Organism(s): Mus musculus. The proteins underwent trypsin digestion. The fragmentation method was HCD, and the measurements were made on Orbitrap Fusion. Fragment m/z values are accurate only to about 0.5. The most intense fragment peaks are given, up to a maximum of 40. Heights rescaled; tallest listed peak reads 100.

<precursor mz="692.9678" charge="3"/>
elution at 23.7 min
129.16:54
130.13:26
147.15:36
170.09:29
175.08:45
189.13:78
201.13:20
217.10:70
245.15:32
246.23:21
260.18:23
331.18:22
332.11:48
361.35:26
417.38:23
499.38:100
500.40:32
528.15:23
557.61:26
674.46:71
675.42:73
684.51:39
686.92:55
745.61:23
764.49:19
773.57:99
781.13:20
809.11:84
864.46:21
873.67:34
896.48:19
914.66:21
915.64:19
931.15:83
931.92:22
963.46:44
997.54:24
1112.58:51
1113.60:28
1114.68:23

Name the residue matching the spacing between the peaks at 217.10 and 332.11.
The spacing comes out at 115.01. That corresponds to aspartate (D), residue mass 115.03.

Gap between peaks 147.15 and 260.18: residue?
For a gap of 113.03, the match is leucine or isoleucine (L/I), with residue mass 113.08.

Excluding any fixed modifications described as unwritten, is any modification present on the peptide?
The answer is no.

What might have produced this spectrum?
* SEDEAGCSSVDEESYKTLK	99%

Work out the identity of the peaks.
| m/z | ion |
|---|---|
| 129.16 | y1-H2O+ |
| 147.15 | y1+ |
| 189.13 | a2+ |
| 217.10 | b2+ |
| 245.15 | y4++ |
| 260.18 | y2+ |
| 332.11 | b3+ |
| 361.35 | y3+ |
| 499.38 | y8++ |
| 686.92 | prec-H2O+++ |
| 764.49 | y14-H2O++ |
| 773.57 | y14++ |
| 809.11 | y15++ |
| 864.46 | y16-H2O++ |
| 873.67 | y16++ |
| 931.15 | y17++ |
| 997.54 | y8+ |
| 1112.58 | y9+ |
| 1113.60 | y9+ 13C |

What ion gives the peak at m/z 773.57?
At m/z 773.57 the ion is y14++, which denotes the last 14 residues (GCSSVDEESYKTLK), charge 2+.

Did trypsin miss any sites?
Yes: after K16 (1 in all).